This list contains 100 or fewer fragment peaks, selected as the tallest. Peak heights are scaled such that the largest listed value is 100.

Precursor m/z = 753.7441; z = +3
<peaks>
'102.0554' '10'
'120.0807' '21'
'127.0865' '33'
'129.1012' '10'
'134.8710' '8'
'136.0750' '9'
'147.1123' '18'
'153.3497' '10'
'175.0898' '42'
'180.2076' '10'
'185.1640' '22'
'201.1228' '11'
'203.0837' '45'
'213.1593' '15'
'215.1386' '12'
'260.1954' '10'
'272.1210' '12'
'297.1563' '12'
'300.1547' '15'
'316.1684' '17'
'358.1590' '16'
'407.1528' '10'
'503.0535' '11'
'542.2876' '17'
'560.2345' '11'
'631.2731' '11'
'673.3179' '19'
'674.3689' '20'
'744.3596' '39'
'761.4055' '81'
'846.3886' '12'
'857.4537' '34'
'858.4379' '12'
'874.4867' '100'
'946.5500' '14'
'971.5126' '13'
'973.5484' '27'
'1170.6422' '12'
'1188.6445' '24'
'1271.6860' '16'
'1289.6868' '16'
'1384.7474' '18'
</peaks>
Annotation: 102.0554 [imm E], 129.1012 [y1-H2O], 147.1123 [y1], 175.0898 [a2], 185.1640 [int VI-CO], 201.1228 [int TV], 203.0837 [b2], 213.1593 [int VI], 215.1386 [int LT], 260.1954 [y2], 300.1547 [int DIA], 316.1684 [b3], 358.1590 [int LED], 560.2345 [b5], 673.3179 [b6], 674.3689 [y6], 744.3596 [b7], 761.4055 [y7], 857.4537 [b8], 874.4867 [y8], 973.5484 [y9], 1170.6422 [y12-H2O], 1188.6445 [y12], 1271.6860 [y13-H2O], 1289.6868 [y13], 1384.7474 [y14-H2O]
Peptide call: AMLEDIAILTGGTVISEDLGIK (confidence 99%)
Modifications: none | Chemical formula: C99H171N23O34S | Theoretical neutral mass: 2258.2080 Da | Precursor mass error: +1.1 ppm | Explained intensity: 75% | Cleavages seen: 14 of 21 | Residues the ladder does not order: A1-M2, E4-D5, G11-T13, E17-G20

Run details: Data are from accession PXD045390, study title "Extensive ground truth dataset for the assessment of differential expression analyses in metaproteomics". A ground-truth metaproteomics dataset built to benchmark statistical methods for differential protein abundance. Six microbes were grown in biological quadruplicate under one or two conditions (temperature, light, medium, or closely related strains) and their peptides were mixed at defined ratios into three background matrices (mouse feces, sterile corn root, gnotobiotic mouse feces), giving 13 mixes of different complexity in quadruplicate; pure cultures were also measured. FASP (pure cultures, matrix 1) or S-Trap (matrices 2, 3) lysis and tryptic digestion, C18 desalting; peptides mixed at defined ratios; 1 µg on 75 cm C18 nanoLC, 140 min gradient, Orbitrap Exploris 480 DDA top15. Proteins were digested with trypsin. Instrument: Orbitrap Exploris 480, HCD.